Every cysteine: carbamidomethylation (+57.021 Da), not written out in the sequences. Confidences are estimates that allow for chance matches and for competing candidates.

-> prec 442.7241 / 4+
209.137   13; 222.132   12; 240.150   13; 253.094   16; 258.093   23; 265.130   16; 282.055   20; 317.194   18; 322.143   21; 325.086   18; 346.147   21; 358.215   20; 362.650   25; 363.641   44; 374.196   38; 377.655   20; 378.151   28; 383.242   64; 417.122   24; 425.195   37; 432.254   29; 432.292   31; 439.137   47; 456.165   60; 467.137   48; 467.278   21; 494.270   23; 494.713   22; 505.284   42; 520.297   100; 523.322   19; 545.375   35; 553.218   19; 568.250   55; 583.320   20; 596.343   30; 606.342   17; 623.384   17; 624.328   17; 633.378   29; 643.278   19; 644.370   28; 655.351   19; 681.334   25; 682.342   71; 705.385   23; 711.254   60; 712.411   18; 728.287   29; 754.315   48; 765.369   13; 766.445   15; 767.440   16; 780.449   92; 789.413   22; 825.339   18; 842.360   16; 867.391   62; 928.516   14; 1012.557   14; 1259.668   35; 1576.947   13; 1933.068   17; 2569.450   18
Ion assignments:
* 317.194 = y5 2+
* 383.242 = y3
* 494.713 = b8 2+
* 520.297 = y4
* 568.250 = b9 2+
* 633.378 = y5
* 728.287 = b6
* 780.449 = y6
Peptide call: CADHPFLFFIHHVK - 90%
Calculated mass: 1766.8715 Da; Bonds covered: 5 of 13; Precursor neutral mass: 1766.867 Da

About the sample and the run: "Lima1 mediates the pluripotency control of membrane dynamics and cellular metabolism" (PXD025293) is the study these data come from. The specimen is from Mus musculus. The proteins had been digested by trypsin. Tandem mass spectra were obtained on timsTOF Pro. Fragments with a clear isotope pattern were recalculated as singly charged ions.